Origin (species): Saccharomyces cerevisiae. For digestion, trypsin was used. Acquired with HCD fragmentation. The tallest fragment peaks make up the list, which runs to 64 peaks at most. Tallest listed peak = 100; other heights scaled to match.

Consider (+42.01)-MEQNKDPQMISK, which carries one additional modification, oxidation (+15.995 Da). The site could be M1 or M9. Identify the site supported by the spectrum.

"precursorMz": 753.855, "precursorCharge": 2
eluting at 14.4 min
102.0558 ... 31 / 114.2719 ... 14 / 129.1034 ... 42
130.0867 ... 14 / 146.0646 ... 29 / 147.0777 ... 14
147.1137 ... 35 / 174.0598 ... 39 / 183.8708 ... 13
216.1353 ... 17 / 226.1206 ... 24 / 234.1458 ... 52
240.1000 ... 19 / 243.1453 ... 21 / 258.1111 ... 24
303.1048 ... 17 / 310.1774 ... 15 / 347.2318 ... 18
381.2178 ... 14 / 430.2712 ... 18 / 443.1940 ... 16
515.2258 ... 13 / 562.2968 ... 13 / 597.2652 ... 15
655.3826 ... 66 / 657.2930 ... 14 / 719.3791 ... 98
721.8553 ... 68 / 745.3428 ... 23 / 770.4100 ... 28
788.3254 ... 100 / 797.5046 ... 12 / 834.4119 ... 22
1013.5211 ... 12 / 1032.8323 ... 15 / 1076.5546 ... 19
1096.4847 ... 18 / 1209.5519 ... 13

b1 at 174.0598, y6 at 719.3791 and b6 at 788.3254: consistent with M9, not with M1. The site is M9, that is, (+42.01)-MEQNKDPQM(+15.99)ISK.

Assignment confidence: 0.99
Fragment assignments: immonium E 102.0558, y1-H2O 129.1034, y1-NH3 130.0867, a1 146.0646, y1 147.1137, b1 174.0598, y2-H2O 216.1353, PQ internal 226.1206, y2 234.1458, EQ-H2O internal 240.1000, NK internal 243.1453, EQ internal 258.1111, b2 303.1048, y3 347.2318, y4-CH4SO 430.2712, b7++ 443.1940, y6-CH4SO 655.3826, y6 719.3791, precursor-CH4SO++ 721.8553, precursor-NH3++ 745.3428, y7-CH4SO 770.4100, b6 788.3254, y7 834.4119, y9 1076.5546, b9-CH4SO 1096.4847